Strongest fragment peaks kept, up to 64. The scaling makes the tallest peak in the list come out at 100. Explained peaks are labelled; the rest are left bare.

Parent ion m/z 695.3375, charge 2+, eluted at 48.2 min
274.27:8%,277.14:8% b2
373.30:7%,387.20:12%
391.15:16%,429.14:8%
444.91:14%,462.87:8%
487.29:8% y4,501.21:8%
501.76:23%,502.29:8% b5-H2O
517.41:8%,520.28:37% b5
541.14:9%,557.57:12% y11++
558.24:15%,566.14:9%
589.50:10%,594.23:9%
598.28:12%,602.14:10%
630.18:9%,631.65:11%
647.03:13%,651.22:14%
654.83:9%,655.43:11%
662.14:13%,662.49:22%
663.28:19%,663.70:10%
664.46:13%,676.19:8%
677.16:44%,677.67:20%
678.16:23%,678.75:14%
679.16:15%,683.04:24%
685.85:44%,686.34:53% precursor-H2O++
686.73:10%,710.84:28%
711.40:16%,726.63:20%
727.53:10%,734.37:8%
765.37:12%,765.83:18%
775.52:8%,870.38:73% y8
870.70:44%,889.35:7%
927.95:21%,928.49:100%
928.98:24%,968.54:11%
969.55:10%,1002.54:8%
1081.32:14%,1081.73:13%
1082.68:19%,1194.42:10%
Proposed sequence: FEDGAPAQSQLAR [strong, 90%]
Modified residues: none
Mass error: -5.7 ppm
Intensity explained: 18%
Cleavages seen: 3 of 12
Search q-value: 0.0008
Protein: Uncharacterized protein (AB1Y20_003975, A0AB34J8F4)
Location: 131-143
Species: Prymnesium parvum
Order taken from the database: F1-E2, D3-A5, P6-S9, Q10-R13

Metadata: Species sampled: Prymnesium parvum. For digestion, trypsin was used. Spectra were recorded on Orbitrap Fusion using CID fragmentation. Low-resolution MS/MS; allow 0.5 m/z on fragment masses.